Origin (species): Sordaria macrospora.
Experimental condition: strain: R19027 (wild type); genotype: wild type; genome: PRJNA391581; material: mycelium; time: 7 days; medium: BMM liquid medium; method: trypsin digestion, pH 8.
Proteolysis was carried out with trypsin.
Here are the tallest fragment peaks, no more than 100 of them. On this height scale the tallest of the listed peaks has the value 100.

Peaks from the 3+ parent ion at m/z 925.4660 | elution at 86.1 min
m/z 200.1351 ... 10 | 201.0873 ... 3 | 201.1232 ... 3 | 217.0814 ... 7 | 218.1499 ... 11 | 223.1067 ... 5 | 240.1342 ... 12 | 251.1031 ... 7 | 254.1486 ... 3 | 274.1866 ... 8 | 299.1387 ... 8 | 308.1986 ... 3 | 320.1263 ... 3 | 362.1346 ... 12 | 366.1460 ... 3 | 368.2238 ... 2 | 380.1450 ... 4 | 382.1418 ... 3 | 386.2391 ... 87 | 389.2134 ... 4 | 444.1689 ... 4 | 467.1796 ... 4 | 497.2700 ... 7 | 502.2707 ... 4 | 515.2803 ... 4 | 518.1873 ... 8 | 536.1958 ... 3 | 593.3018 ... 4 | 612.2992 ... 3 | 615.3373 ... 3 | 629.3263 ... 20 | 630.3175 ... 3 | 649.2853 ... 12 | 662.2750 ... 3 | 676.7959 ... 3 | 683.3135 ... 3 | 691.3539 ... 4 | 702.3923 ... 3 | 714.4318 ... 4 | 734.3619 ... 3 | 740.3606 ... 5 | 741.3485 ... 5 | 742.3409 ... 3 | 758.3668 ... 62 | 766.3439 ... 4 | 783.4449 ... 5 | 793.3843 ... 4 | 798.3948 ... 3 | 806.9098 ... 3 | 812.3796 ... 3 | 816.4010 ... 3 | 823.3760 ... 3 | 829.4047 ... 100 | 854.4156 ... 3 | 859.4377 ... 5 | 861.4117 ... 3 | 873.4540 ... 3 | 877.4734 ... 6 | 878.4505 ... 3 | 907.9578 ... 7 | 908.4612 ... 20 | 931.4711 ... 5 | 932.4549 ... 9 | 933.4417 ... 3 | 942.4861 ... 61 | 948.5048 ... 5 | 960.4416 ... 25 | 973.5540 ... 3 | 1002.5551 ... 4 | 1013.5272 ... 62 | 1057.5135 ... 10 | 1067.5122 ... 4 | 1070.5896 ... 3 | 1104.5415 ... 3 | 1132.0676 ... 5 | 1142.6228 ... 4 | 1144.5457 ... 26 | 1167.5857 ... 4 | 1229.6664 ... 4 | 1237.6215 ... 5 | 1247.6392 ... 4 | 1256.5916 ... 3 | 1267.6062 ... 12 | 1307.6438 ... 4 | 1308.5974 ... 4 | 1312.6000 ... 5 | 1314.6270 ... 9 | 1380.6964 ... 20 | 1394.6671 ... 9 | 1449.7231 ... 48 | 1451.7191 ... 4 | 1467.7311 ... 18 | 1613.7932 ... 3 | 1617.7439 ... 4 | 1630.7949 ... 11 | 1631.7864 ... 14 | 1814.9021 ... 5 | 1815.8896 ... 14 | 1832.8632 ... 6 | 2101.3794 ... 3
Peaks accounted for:
* 218.1499 = y2
* 386.2391 = y4
* 515.2803 = y5
* 629.3263 = y6
* 758.3668 = y7
* 829.4047 = y8
* 942.4861 = y9
* 1013.5272 = y10
* 1144.5457 = y11
* 1307.6438 = y12
* 1394.6671 = y13
* 859.4377 = y16^2+
* 1814.9021 = y17
* 907.9578 = y17^2+
* 217.0814 = b2
* 380.1450 = b3
* 467.1796 = b4
* 823.3760 = b8
* 960.4416 = b9
* 1057.5135 = b10
* 1380.6964 = b13
* 1467.7311 = b14
* 1630.7949 = b15
* 1832.8632 = b17
* 1314.6270 = b25^2+
* 201.1232 = y2-NH3
* 497.2700 = y5-H2O
* 612.2992 = y6-NH3
* 740.3606 = y7-H2O
* 741.3485 = y7-NH3
* 812.3796 = y8-NH3
* 362.1346 = b3-H2O
* 536.1958 = b5-H2O
* 649.2853 = b6-H2O
* 1449.7231 = b14-H2O
* 806.9098 = b15-H2O^2+
* 201.0873 = internal AE
* 223.1067 = internal YS-CO
* 240.1342 = internal PAA
* 251.1031 = internal YS
* 308.1986 = internal PPL
* 366.1460 = internal YMA
* 382.1418 = internal SYM
* 444.1689 = internal AENE
* 1631.7864 = b15 13C
Proposed peptides:
1) DTYSSIVGHPPLLSYMALAENEPAAK (firm)
Mods: none | Precursor error: +4.6 ppm | Share of listed intensity explained: 74% | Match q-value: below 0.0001 | Organism: Sordaria macrospora | Order not fixed by the main ion series: D1-T2, S5-G8, P11-L13, P23-A24